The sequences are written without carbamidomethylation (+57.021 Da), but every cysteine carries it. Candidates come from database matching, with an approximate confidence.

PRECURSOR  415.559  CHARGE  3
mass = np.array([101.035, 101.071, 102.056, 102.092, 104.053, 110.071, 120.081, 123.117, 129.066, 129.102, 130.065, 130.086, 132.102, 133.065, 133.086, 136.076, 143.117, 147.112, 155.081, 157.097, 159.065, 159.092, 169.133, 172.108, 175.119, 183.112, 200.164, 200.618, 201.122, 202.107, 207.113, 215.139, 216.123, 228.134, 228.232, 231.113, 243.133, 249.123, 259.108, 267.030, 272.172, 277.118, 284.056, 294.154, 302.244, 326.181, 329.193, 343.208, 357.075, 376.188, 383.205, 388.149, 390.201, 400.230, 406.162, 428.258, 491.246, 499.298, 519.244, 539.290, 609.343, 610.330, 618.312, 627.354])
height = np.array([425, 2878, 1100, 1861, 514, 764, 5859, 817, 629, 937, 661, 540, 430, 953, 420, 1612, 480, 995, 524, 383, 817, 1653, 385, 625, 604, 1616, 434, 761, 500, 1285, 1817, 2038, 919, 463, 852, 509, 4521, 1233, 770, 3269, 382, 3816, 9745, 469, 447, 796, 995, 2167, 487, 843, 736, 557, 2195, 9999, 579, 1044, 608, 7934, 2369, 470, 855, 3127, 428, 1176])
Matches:
1) LEFEVQVGPRA - 0.99
Chemical formula: C56H89N15O17 | Calculated mass: 1243.6561 Da | Explained intensity: 59% | Cleavages seen: 7 of 10 | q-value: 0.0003 | Neutral mass: 1243.655 Da | Termini: one end was not made by the enzyme | Order not fixed by the main ion series: L1-E2, P9-A11
Assigned peaks: {"imm(Q)": 101.071, "imm(E)": 102.056, "imm(F)": 120.081, "VG-CO internal": 129.102, "GP internal": 155.081, "VG internal": 157.097, "y3(2+)": 172.108, "y4(2+)": 200.618, "a2": 215.139, "VQ internal": 228.134, "b2": 243.133, "EF-CO internal": 249.123, "EF-H2O internal": 259.108, "EF internal": 277.118, "y3-NH3": 326.181, "y3": 343.208, "FEV internal": 376.188, "y4-NH3": 383.205, "EFE-H2O internal": 388.149, "b3": 390.201, "y4": 400.230, "EFE internal": 406.162, "a4": 491.246, "y5": 499.298, "b4": 519.244, "y6-NH3": 610.330, "b5": 618.312, "y6": 627.354}

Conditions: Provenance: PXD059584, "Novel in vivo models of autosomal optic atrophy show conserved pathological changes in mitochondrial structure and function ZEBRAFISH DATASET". Organism(s): Danio rerio. 25 larval heads lysed in LYSE buffer with beads and sonication; iST kit (PreOmics) digestion; C18 nano-LC (Ultimate 3000 RSLCnano) on Q Exactive, HCD; MaxQuant label-free quantification. The sample: material: larval heads. The proteins had been digested by trypsin. MS instrument: Q Exactive. Fragment m/z values are singly charged equivalents where a charge could be assigned, and as recorded otherwise.